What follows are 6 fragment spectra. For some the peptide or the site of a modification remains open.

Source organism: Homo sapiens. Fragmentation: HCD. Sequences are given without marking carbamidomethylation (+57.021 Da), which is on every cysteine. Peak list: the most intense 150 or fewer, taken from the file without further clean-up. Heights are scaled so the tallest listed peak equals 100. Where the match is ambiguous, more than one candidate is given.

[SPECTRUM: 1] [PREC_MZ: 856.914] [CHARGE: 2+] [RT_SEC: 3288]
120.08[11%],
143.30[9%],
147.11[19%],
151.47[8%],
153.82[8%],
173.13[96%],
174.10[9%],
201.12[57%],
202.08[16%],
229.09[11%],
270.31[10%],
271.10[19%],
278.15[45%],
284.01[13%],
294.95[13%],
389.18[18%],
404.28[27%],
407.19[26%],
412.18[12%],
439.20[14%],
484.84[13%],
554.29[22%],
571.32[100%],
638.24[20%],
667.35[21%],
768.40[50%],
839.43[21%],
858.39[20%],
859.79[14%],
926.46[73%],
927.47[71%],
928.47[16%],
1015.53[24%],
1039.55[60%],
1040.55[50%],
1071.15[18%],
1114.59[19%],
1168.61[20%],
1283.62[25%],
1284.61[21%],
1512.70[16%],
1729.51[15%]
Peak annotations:
* 120.08 = F immonium
* 147.11 = y1
* 173.13 = a2
* 201.12 = b2
* 229.09 = internal GGN
* 278.15 = y2
* 389.18 = y3-H2O
* 407.19 = y3
* 412.18 = b5-NH3
* 667.35 = y5
* 768.40 = y6
* 839.43 = y7
* 926.46 = y8
* 927.47 = y8 isotope
* 928.47 = y8 2nd isotope
* 1039.55 = y9
* 1040.55 = y9 isotope
* 1283.62 = y11
ID: SLGGNDELSATFLEMK at M+1
P(correct): 90%
Other contenders: none found
Molecular formula: C73H118N18O27S; Bond coverage: 10 of 15; Stretches of unproven order: S1-L2, G3-N5, D6-E7, F12-L13

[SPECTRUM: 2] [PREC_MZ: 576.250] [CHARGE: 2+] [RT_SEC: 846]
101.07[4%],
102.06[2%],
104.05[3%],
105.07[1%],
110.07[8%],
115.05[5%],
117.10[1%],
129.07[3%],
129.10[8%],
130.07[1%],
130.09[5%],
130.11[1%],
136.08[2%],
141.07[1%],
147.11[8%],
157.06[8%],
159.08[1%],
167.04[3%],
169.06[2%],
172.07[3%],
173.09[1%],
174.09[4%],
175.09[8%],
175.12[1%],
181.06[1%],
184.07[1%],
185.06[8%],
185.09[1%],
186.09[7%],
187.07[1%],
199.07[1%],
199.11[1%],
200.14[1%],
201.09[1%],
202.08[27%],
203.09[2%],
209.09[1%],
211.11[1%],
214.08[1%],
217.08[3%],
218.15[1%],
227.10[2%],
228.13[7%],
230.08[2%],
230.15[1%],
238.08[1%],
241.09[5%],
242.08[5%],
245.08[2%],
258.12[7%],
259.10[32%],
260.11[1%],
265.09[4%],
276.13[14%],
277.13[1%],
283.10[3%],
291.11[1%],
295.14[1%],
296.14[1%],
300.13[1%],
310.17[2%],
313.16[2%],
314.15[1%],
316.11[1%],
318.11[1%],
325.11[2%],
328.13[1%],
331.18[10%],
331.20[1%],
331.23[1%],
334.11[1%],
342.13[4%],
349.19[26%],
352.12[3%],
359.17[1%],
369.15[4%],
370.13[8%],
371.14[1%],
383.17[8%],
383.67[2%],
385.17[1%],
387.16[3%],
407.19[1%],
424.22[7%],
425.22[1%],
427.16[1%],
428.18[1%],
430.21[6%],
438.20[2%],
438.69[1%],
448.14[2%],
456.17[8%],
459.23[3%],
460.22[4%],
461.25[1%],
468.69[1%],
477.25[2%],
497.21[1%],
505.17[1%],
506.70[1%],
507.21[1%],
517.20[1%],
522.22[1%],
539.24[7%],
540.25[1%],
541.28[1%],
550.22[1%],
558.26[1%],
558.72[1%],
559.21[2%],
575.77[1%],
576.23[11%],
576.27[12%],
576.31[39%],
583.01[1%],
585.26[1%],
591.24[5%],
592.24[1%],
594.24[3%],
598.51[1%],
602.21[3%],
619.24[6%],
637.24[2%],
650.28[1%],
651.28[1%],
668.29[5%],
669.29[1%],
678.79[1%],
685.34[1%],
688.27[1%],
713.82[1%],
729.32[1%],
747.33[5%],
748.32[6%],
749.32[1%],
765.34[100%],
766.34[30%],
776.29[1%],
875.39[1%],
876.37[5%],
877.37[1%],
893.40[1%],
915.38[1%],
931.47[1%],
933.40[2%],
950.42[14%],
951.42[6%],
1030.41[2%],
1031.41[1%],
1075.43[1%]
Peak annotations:
* 101.07 = Q immonium
* 102.06 = E immonium
* 129.10 = y1-H2O
* 130.09 = y1-NH3
* 130.11 = y1-H2O isotope
* 136.08 = Y immonium
* 147.11 = y1
* 172.07 = internal NG
* 174.09 = a2
* 184.07 = b2-H2O
* 185.06 = b2-NH3
* 186.09 = internal GQ
* 199.11 = internal PE-CO
* 202.08 = b2
* 203.09 = b2 isotope
* 209.09 = internal PE-H2O
* 217.08 = internal EN(+0.98)-CO
* 227.10 = internal PE
* 230.08 = internal N(+0.98)N
* 241.09 = b3-H2O
* 242.08 = b3-NH3
* 245.08 = internal EN(+0.98)
* 259.10 = b3
* 260.11 = b3 isotope
* 300.13 = internal NGQ
* 310.17 = y2
* 342.13 = internal PEN(+0.98)
* 359.17 = a4
* 369.15 = b4-H2O
* 370.13 = b4-NH3
* 371.14 = b4-NH3 isotope
* 383.17 = y6 2+
* 383.67 = y6 2+ isotope
* 387.16 = b4
* 407.19 = y3-NH3
* 424.22 = y3
* 425.22 = y3 isotope
* 438.20 = y7-H2O 2+
* 438.69 = y7-NH3 2+
* 456.17 = internal PEN(+0.98)N
* 522.22 = y4-NH3
* 539.24 = y4
* 540.25 = y4 isotope
* 619.24 = internal PEN(+0.98)NY
* 650.28 = y5-H2O
* 651.28 = y5-H2O isotope
* 668.29 = y5
* 669.29 = y5 isotope
* 747.33 = y6-H2O
* 748.32 = y6-NH3
* 749.32 = y6-NH3 isotope
* 765.34 = y6
* 766.34 = y6 isotope
* 875.39 = y7-H2O
* 876.37 = y7-NH3
* 877.37 = y7-NH3 isotope
* 893.40 = y7
* 933.40 = y8-NH3
* 950.42 = y8
* 951.42 = y8 isotope
ID: SNGQPEN(+0.98)NYK
P(correct): 95%
Other contenders: none found
Molecular formula: C47H70N14O20; Bond coverage: 8 of 9; Stretches of unproven order: S1-N2

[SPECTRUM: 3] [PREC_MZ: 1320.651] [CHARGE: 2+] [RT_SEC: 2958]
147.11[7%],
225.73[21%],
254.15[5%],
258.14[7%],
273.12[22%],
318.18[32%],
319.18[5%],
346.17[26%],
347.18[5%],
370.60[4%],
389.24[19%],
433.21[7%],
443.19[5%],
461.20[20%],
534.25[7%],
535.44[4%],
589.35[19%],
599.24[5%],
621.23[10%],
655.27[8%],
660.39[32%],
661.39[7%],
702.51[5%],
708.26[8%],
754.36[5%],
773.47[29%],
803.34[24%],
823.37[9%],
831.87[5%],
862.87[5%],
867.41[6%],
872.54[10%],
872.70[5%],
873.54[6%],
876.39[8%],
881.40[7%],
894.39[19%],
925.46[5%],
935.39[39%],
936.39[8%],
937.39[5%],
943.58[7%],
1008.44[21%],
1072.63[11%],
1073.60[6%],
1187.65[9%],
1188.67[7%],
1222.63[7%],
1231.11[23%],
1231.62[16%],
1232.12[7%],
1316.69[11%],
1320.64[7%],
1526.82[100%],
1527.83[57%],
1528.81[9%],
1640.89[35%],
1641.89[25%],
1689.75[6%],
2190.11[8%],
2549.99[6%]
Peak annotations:
* 147.11 = y1
* 258.14 = y2-H2O
* 389.24 = y3
* 589.35 = y5
* 660.39 = y6
* 661.39 = y6 isotope
* 773.47 = y7
* 872.54 = y8
* 873.54 = y8 isotope
* 943.58 = y9
* 1072.63 = y10
* 1187.65 = y11
* 1188.67 = y11 isotope
* 1316.69 = y12
* 1320.64 = prec 2+
* 1526.82 = y14
* 1527.83 = y14 isotope
ID: (+42.01)-M(+15.99)VYSTCSLNPIEDEAVIASLLEK
P(correct): 90%
Other contenders: none found
Molecular formula: C114H186N26O41S2; Bond coverage: 11 of 22; Protein's organism: Homo sapiens; Stretches of unproven order: M1-N9, P10-I11, S19-L20, L21-E22

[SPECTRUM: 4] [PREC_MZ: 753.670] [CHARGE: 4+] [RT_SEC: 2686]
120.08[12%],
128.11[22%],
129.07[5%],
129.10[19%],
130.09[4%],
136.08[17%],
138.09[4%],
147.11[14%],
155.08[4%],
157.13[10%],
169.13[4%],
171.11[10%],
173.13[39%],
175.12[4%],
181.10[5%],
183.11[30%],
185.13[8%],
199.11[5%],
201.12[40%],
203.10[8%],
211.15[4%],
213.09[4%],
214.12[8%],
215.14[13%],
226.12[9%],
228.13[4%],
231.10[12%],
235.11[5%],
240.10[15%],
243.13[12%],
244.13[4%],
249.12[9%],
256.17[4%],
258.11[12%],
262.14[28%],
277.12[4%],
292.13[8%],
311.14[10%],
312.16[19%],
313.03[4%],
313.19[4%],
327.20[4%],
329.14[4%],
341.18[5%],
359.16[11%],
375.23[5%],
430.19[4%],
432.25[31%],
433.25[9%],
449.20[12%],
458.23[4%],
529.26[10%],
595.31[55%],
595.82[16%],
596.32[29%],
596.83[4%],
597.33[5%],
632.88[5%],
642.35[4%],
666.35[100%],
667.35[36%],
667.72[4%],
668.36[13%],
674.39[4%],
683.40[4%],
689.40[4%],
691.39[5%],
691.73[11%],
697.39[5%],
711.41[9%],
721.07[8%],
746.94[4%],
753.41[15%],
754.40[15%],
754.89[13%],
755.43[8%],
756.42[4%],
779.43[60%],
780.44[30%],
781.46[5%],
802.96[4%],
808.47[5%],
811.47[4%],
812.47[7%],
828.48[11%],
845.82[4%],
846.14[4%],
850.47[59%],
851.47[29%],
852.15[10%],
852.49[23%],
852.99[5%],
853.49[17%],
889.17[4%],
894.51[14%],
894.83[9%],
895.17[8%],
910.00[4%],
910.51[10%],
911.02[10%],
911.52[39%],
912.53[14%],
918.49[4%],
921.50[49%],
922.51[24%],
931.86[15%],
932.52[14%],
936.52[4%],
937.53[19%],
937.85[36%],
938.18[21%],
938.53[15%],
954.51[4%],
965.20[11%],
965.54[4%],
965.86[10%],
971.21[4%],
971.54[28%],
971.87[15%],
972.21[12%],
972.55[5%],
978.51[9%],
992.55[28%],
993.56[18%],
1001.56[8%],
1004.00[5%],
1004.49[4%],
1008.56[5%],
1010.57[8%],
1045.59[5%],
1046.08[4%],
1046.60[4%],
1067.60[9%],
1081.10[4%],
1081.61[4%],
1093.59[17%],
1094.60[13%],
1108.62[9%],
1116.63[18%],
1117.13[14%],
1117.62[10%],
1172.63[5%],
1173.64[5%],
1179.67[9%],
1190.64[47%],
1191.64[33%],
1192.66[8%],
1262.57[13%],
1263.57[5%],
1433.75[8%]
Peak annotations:
* 129.07 = internal AG
* 129.10 = y1-H2O
* 130.09 = y1-NH3
* 136.08 = Y immonium
* 147.11 = y1
* 157.13 = internal IA-CO
* 171.11 = internal GL
* 181.10 = internal PT-H2O
* 185.13 = internal IA
* 199.11 = internal PT
* 214.12 = internal NV
* 215.14 = internal TI
* 228.13 = internal LN
* 235.11 = internal AY
* 244.13 = y2-H2O
* 256.17 = internal AAI
* 262.14 = y2
* 292.13 = internal AYG
* 327.20 = internal LNV
* 341.18 = internal PTAA
* 375.23 = y3
* 432.25 = y4
* 433.25 = y4 isotope
* 449.20 = internal YGLD
* 595.31 = y5
* 595.82 = y12 2+
* 666.35 = y6
* 667.35 = y6 isotope
* 668.36 = b13-NH3 2+
* 779.43 = y7
* 780.44 = y7 isotope
* 781.46 = b15-NH3 2+
* 850.47 = y8
* 851.47 = y8 isotope
* 911.52 = b17 2+
* 921.50 = y9
* 922.51 = y9 isotope
* 992.55 = y10
* 993.56 = y10 isotope
* 1001.56 = b19-H2O 2+
* 1010.57 = b19 2+
* 1093.59 = y11
* 1094.60 = y11 isotope
* 1108.62 = b22-NH3 2+
* 1172.63 = y12-H2O
* 1190.64 = y12
* 1191.64 = y12 isotope
* 1192.66 = y12 2nd isotope
* 1433.75 = y14
ID: (+43.01)-KDAGTIAGLNVLRIINEPTAAAIAYGLDK
P(correct): 75%
Other contenders: K(+43.01)DAGTIAGLNVLRIINEPTAAAIAYGLDK (prob. 15%)
Protein's organism: Homo sapiens

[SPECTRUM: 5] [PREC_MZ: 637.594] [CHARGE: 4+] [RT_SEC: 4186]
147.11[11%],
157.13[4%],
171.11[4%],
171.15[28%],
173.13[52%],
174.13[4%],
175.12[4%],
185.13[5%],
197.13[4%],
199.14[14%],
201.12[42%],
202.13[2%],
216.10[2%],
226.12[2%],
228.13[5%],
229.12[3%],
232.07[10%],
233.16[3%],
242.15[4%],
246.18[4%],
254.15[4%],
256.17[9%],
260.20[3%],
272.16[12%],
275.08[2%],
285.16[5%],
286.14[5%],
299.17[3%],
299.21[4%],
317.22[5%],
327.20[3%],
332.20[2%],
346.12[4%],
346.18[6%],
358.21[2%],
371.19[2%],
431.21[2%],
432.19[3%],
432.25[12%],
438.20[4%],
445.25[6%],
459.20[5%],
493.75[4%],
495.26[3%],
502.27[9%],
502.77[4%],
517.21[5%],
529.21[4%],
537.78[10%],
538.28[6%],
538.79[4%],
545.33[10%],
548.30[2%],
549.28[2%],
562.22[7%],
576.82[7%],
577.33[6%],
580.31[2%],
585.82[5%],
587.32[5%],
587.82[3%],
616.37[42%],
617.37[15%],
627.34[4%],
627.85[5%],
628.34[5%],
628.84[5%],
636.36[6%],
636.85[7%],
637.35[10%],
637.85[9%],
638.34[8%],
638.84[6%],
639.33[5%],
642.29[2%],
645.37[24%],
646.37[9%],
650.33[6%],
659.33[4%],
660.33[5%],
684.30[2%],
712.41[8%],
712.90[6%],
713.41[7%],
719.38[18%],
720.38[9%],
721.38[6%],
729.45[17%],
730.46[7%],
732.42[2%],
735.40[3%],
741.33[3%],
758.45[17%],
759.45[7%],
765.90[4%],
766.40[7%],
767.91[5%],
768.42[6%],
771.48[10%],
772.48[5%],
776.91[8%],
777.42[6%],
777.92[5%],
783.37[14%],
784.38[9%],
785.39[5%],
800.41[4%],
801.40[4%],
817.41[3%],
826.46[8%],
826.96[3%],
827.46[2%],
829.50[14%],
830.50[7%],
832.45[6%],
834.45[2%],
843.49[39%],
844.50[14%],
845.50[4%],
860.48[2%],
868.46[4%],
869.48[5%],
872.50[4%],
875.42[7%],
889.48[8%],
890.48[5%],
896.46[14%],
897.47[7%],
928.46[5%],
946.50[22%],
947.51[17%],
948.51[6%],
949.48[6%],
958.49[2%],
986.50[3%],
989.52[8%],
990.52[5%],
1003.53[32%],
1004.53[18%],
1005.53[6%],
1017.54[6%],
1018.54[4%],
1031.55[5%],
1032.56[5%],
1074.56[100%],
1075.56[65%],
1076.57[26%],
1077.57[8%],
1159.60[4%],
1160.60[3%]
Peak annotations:
* 147.11 = y1
* 246.18 = y2
* 254.15 = internal AIS-H2O
* 272.16 = internal AIS
* 286.14 = internal DAV
* 299.17 = internal NIA
* 299.21 = y3-H2O
* 317.22 = y3
* 346.12 = internal ACN
* 371.19 = internal ALDA
* 432.19 = internal SLAC
* 432.25 = y4
* 459.20 = internal LACN
* 493.75 = y9-NH3 2+
* 502.27 = y9 2+
* 502.77 = y9 2+ isotope
* 537.78 = y10 2+
* 538.28 = y10 2+ isotope
* 538.79 = y10 2+ 2nd isotope
* 545.33 = y5
* 616.37 = y6
* 617.37 = y6 isotope
* 628.84 = b11-NH3 2+
* 729.45 = y7
* 730.46 = y7 isotope
* 735.40 = y20 3+
* 843.49 = y8
* 844.50 = y8 isotope
* 845.50 = y8 2nd isotope
* 986.50 = y9-NH3
* 1003.53 = y9
* 1004.53 = y9 isotope
* 1005.53 = y9 2nd isotope
* 1074.56 = y10
* 1075.56 = y10 isotope
* 1076.57 = y10 2nd isotope
* 1077.57 = y10 3rd isotope
ID: (+42.01)-SITTKAISRWSSLACNIALDAVK
P(correct): 80%
Other contenders: SITTK(+42.01)AISRWSSLACNIALDAVK (prob. 15%)
Protein's organism: Homo sapiens

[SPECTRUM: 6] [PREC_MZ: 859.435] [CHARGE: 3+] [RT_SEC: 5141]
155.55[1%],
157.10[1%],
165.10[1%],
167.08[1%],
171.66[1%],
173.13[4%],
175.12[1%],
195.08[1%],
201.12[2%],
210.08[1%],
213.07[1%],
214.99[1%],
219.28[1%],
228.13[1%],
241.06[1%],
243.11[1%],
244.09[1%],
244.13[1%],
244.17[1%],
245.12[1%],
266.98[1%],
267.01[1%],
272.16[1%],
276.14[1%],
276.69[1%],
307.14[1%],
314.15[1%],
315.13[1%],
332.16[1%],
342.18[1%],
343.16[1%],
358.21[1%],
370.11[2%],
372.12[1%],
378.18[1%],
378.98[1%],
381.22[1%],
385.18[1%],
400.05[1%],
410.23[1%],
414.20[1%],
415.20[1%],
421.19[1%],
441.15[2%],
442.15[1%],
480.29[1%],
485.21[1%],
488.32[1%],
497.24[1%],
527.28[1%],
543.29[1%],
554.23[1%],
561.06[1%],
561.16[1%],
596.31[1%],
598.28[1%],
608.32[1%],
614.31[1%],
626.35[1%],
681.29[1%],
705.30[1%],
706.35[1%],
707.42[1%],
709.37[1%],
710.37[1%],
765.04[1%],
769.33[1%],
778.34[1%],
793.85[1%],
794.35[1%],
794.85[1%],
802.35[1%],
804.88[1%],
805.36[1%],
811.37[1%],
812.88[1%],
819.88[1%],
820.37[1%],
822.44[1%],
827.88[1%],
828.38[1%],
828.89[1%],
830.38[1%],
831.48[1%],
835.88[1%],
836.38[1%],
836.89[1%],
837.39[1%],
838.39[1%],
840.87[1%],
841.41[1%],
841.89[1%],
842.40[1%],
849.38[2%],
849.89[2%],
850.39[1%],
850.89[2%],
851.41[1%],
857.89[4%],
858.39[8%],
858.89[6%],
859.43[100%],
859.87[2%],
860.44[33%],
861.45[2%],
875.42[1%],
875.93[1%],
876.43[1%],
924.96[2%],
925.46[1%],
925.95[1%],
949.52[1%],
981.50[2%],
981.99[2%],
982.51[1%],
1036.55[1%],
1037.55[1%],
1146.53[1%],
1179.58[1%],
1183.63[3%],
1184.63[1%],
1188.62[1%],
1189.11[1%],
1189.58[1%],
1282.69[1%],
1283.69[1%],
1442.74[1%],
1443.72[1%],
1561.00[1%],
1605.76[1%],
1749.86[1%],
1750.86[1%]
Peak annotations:
* 173.13 = a2
* 201.12 = b2
* 228.13 = internal GGL
* 243.11 = internal QGG
* 244.13 = internal VGS
* 244.17 = y2
* 272.16 = b3
* 315.13 = internal ADQ
* 343.16 = internal DQV
* 381.22 = y3
* 414.20 = internal VADQ
* 480.29 = y4
* 497.24 = b5-H2O
* 596.31 = b6-H2O
* 614.31 = b6
* 707.42 = y7
* 875.42 = y16 2+
* 924.96 = y17 2+
* 925.46 = y17 2+ isotope
* 949.52 = y9
* 981.50 = y18 2+
* 1036.55 = y10
* 1037.55 = y10 isotope
* 1179.58 = y22-NH3 2+
* 1183.63 = y11
* 1184.63 = y11 isotope
* 1282.69 = y12
* 1283.69 = y12 isotope
* 1442.74 = y13
* 1605.76 = y14
* 1749.86 = y16
* 1750.86 = y16 isotope
ID: TVADQVLVGSYCVFSNQGGLVHPK at M+1
P(correct): 90%
Other contenders: none found
Molecular formula: C114H179N31O35S; Bond coverage: 15 of 23; Protein's organism: Homo sapiens; Stretches of unproven order: T1-V2, D4-V6, G9-S10, N16-Q17, G18-L20, P23-K24